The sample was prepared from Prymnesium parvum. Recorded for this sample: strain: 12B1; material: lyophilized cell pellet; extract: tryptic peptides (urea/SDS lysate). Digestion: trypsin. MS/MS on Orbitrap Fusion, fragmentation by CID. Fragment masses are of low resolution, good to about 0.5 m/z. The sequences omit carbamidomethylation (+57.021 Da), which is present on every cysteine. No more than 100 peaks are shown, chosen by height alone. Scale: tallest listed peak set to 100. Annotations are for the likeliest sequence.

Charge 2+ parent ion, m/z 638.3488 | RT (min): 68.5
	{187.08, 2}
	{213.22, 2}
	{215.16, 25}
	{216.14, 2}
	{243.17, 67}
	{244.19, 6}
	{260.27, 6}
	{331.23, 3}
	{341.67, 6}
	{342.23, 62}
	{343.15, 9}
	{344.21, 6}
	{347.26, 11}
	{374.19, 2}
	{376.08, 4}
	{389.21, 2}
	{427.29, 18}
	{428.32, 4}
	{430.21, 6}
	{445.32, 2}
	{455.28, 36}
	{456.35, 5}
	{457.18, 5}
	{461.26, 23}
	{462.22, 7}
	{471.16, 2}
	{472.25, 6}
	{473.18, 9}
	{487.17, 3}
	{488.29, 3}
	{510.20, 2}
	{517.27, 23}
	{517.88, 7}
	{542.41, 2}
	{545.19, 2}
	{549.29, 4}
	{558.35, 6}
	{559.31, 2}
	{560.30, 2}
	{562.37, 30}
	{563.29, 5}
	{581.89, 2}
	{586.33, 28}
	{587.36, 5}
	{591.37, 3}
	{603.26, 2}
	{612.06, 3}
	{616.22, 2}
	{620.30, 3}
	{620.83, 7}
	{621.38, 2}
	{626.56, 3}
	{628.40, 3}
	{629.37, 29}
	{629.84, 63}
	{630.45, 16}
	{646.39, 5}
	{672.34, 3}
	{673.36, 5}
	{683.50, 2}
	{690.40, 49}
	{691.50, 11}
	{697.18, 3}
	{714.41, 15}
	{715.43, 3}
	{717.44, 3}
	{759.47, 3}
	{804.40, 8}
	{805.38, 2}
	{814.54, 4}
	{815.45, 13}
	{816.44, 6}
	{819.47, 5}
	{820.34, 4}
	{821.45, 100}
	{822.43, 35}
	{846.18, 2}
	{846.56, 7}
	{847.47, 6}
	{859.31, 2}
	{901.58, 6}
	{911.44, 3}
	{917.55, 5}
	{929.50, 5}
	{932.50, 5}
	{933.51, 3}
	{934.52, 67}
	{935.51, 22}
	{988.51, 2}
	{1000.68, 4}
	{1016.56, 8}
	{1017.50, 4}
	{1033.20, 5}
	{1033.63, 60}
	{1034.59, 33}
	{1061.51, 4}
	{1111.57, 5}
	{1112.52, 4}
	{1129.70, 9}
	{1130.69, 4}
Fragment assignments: 260.27 (y2 +IK); 347.26 (y3 +S); 461.26 (y4 +N); 562.37 (y5 +T); 690.40 (y6 +Q); 821.45 (y7 +M); 934.52 (y8 +I); 1033.63 (y9 +V); 517.27 (y9²⁺); 243.17 (b2 +LE); 342.23 (b3 +V); 455.28 (b4 +I); 586.33 (b5 +M); 714.41 (b6 +Q); 815.45 (b7 +T); 929.50 (b8 +N); 1016.56 (b9 +S); 1129.70 (b10 +I); 673.36 (y6-NH3); 804.40 (y7-NH3); 917.55 (y8-NH3); 911.44 (b8-H2O); 1111.57 (b10-H2O); 215.16 (a2); 427.29 (a4); 629.84 (p-H2O²⁺); 456.35 (b4 iso1); 462.22 (y4 iso1); 563.29 (y5 iso1); 587.36 (b5 iso1); 691.50 (y6 iso1); 715.43 (b6 iso1); 805.38 (y7-NH3 iso1); 816.44 (b7 iso1); 822.43 (y7 iso1); 935.51 (y8 iso1); 1017.50 (b9 iso1); 1034.59 (y9 iso1); 1130.69 (b10 iso1)
Best candidate: LEVIMQTNSIK, probability 99%
Modifications: none | Calculated monoisotopic mass: 1274.6904 Da | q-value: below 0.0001 | Measured neutral mass: 1274.683 Da